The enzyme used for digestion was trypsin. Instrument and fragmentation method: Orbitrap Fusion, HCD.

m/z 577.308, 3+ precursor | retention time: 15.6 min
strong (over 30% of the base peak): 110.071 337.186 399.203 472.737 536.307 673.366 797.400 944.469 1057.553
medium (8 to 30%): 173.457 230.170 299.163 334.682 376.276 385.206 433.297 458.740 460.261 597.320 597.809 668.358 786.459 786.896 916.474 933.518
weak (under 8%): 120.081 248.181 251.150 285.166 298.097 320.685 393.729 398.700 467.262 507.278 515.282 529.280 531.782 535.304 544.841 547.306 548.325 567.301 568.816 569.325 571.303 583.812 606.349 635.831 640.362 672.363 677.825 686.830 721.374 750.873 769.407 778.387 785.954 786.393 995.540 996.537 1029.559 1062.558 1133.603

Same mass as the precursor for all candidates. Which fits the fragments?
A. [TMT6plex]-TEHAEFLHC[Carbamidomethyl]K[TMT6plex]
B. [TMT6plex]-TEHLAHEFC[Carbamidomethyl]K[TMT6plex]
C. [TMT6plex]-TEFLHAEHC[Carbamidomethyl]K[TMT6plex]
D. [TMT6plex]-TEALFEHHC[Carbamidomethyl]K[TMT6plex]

A, which is [TMT6plex]-TEHAEFLHC[Carbamidomethyl]K[TMT6plex]. Matched b and y ions: 25 for A, 10 for B, 10 for C and 10 for D.

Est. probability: 0.99
Annotation: H immonium (110.071) | F immonium (120.081) | cleaved tag (230.170) | internal-LH (251.150) | internal-HC[Carbamidomethyl] (298.097) | b3 2+ (299.163) | b4 2+ (334.682) | y3 2+ (337.186) | y1 (376.276) | y4 2+ (393.729) | b5 2+ (399.203) | b2 (460.261) | y5 2+ (467.262) | b6 2+ (472.737) | b7 2+ (529.280) | y6 2+ (531.782) | y2 (536.307) | y7 2+ (567.301) | a3 (569.325) | parent-H2O 3+ (571.303) | b3 (597.320) | b8 2+ (597.809) | y8 2+ (635.831) | a4 (640.362) | b4 (668.358) | y3 (673.366) | b9 2+ (677.825) | a5 (769.407) | b5 (797.400) | a6 (916.474) | y5 (933.518) | b6 (944.469) | a7 (1029.559) | b7 (1057.553) | y6 (1062.558) | y7 (1133.603)